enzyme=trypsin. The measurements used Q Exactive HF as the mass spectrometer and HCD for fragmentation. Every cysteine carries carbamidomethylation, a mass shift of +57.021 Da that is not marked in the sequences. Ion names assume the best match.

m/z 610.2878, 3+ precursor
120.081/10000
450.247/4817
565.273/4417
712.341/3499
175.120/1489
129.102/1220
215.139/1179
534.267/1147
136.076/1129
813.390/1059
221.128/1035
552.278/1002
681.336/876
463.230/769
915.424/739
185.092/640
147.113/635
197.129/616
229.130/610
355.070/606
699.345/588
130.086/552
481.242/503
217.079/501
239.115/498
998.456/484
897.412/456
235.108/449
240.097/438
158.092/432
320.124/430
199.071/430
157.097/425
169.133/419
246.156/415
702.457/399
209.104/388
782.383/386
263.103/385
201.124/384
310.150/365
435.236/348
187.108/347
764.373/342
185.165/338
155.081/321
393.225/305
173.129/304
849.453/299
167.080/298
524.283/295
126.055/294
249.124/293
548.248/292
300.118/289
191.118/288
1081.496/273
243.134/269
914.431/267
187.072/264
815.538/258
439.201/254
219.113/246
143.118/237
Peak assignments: 120.081 F immonium; 158.092 y1-NH3; 175.120 y1; 191.118 int AF-CO; 209.104 int HA; 215.139 a2; 219.113 int AF; 221.128 int FT-CO; 229.130 y2-NH3; 235.108 int FD-CO; 239.115 int TH; 243.134 b2; 246.156 y2; 249.124 int FT; 263.103 int FD; 310.150 int THA; 320.124 int FDG; 393.225 y3; 450.247 y4; 463.230 b4-H2O; 481.242 b4; 524.283 a5; 534.267 b5-H2O; 548.248 y5-NH3; 552.278 b5; 565.273 y5; 681.336 b6-H2O; 699.345 b6; 712.341 y6; 782.383 b7-H2O; 813.390 y7; 897.412 b8-H2O; 914.431 y8; 915.424 b8; 998.456 b9-H2O
Best match: ELTHAFTDTTFDGFAR [99%]
Mods: none
Calculated monoisotopic mass: 1827.8428 Da
Matched intensity: 76%
Cleavages seen: 12 of 15